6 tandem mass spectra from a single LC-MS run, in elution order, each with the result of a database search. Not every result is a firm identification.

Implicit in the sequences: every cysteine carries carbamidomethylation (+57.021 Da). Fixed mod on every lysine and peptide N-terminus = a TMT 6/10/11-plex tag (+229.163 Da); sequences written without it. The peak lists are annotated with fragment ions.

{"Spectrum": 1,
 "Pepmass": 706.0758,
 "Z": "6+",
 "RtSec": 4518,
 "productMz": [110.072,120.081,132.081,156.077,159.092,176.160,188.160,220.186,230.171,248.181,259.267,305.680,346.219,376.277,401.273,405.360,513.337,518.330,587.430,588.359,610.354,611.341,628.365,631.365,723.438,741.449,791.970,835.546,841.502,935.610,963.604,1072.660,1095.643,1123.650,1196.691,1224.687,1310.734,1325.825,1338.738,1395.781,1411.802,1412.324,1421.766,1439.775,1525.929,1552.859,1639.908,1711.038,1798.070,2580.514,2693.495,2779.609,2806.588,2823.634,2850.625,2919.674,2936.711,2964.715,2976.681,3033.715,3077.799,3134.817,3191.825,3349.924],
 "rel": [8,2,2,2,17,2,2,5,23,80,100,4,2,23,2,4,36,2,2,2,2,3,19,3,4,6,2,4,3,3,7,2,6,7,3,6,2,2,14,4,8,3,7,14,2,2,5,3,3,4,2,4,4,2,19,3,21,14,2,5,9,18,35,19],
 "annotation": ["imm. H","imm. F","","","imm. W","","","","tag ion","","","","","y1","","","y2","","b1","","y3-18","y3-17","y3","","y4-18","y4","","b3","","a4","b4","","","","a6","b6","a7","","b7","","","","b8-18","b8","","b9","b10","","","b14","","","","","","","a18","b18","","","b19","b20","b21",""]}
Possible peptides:
- KFTQCTNTISPEKKPSSILGGWIIN[Deamidated]HK | 90%
PTMs: deamidation on N25 | Monoisotopic mass: 4230.4213 Da | Cleavages seen: 17 of 26 | Species: Bacillus subtilis | Stretches of unproven order: F2-T3, C5-T6, P11-K14, P15-I18, W22-I23

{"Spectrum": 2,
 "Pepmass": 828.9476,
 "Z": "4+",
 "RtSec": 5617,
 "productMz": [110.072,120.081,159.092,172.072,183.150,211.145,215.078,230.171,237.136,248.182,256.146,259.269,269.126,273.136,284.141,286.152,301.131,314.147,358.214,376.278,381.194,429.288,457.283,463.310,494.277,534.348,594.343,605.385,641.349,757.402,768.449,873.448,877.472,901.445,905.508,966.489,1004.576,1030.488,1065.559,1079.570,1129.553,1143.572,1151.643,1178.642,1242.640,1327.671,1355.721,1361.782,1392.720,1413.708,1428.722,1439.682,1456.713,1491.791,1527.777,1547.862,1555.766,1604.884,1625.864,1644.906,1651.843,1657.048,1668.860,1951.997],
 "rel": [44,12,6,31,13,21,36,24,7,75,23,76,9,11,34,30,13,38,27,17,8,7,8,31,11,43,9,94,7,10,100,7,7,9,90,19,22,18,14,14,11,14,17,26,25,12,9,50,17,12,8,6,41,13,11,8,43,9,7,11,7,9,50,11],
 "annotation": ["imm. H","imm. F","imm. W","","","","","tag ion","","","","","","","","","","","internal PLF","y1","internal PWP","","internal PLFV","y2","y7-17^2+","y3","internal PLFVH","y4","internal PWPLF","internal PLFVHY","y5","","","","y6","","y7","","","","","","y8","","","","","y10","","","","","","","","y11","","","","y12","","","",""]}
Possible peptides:
- GNVIN[Deamidated]MSSVHERIPWPLFVHYAASK picked at isotope +1 | 50%
- GN[Deamidated]VINMSSVHERIPWPLFVHYAASK picked at isotope +1 | 35%
- GNVINMSSVHERIPWPLFVHYAASK picked at isotope +2 | 5%
Deamidation and a 13C precursor both add about 1 Da.
Species: Bacillus subtilis

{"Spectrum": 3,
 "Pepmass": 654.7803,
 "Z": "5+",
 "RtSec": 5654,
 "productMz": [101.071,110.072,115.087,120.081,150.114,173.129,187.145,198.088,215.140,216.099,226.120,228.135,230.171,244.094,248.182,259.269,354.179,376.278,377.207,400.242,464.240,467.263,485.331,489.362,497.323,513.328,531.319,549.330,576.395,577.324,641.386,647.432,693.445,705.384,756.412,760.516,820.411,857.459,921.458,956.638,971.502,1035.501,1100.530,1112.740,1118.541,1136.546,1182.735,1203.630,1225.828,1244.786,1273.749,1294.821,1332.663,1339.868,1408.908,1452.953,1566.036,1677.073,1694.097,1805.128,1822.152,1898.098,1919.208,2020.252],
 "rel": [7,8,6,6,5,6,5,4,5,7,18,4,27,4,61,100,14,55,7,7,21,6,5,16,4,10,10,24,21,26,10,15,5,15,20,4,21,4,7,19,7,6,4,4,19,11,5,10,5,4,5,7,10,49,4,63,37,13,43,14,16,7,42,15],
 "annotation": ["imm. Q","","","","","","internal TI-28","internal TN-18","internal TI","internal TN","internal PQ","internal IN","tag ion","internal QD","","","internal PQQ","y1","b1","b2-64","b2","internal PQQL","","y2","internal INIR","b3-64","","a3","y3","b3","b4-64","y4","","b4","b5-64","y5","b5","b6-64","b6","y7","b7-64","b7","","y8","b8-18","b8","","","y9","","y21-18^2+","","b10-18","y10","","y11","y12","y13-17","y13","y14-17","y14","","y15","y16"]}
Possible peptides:
- M[Oxidation]SIQDTNTITPQQLINIRPVIASIK picked at isotope +1 | 99%
PTMs: oxidation on M1 | Monoisotopic mass: 3267.8630 Da | Cleavages seen: 23 of 24 | Species: Bacillus subtilis | Stretches of unproven order: P19-V20

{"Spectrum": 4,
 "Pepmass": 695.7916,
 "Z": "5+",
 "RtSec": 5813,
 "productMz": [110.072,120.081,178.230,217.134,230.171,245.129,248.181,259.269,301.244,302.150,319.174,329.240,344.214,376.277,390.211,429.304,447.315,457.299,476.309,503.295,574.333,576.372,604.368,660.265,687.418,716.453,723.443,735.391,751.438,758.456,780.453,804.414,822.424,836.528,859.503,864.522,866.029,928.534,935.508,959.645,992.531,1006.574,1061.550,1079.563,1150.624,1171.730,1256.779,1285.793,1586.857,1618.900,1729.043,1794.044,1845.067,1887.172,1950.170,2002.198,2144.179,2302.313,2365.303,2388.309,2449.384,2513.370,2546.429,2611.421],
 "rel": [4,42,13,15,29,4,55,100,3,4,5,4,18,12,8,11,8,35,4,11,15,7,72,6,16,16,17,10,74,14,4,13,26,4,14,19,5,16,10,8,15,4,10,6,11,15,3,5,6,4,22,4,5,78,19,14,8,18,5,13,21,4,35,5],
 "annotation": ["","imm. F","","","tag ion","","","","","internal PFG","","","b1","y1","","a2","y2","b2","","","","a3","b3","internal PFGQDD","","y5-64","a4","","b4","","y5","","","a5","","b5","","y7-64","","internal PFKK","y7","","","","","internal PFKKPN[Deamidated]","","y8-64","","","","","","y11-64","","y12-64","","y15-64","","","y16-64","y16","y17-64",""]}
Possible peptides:
- NIFFIPFGQDDPFKKPN[Deamidated]SM[Oxidation]VAK picked at isotope +1 | 85%
PTMs: deamidation on N17 and oxidation on M19 | Monoisotopic mass: 3472.9240 Da | Cleavages seen: 10 of 21 | Species: Bacillus subtilis | Stretches of unproven order: F7-K15, P16-N17, S18-V20

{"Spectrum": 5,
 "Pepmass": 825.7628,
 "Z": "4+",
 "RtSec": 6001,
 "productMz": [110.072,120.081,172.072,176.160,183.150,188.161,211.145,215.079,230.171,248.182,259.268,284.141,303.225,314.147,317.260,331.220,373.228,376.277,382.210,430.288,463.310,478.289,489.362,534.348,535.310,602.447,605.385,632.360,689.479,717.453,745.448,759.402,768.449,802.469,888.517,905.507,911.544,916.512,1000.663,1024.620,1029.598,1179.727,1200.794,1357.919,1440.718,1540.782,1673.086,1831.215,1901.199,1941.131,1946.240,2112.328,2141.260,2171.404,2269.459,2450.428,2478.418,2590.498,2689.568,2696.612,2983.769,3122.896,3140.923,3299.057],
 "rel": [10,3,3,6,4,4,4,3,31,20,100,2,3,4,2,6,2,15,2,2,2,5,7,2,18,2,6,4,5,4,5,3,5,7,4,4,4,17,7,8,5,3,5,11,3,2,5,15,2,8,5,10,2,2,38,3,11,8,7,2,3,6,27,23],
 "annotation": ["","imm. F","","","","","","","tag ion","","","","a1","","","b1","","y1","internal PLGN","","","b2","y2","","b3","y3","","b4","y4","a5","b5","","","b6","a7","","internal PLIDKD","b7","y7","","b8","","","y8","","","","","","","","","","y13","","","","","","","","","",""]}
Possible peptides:
- TFGPLGNLPLIDKDKPTLSLIK picked at isotope +3 | 99%
PTMs: only the fixed ones | Monoisotopic mass: 3296.0295 Da | Cleavages seen: 15 of 21 | Species: Bacillus subtilis | Stretches of unproven order: L10-D14, P16-L18

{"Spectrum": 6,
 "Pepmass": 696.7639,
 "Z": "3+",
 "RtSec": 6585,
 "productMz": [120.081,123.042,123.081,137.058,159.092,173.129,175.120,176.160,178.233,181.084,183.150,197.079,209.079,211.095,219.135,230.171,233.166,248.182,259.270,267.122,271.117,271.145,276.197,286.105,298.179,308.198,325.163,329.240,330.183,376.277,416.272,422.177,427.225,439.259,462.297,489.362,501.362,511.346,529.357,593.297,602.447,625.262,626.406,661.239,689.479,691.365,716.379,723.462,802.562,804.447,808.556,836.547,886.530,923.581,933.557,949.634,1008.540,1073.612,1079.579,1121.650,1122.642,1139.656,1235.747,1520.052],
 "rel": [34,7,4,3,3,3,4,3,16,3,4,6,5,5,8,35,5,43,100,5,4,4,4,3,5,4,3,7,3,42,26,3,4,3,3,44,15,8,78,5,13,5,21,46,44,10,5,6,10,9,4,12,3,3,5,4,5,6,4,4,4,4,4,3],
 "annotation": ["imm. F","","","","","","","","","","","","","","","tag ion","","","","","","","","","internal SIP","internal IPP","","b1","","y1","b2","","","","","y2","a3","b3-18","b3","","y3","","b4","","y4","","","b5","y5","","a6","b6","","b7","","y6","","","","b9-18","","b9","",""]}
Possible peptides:
- VSIPPLSN[Deamidated]TFISLIK | 90%
PTMs: deamidation on N8 | Monoisotopic mass: 2087.2648 Da | Cleavages seen: 13 of 14 | Species: Bacillus subtilis | Stretches of unproven order: N8-T9

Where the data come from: Species: Bacillus subtilis PY79. The study asks how metabolic differentiation during sporulation, which depends on the mdfA (yjbA) gene, affects the proteome of mature Bacillus subtilis spores. Wild-type and mdfA deletion spores were labelled with two TMT10plex tags (129C and 130N), combined, and split into eight high-pH reversed-phase fractions. Spores lysed in 8 M urea, reduced with TCEP, alkylated with chloroacetamide, digested with LysC and trypsin, C18 desalted, TMT10plex labelled, high-pH reversed-phase fractionated into 8 fractions; nano-UPLC C18 with Orbitrap Fusion Lumos HCD data-dependent acquisition. Sample details: strain: PY79; material: mature spores; extract: high pH reversed-phase peptide fraction; fraction: 8. Peptides were generated by digestion with trypsin.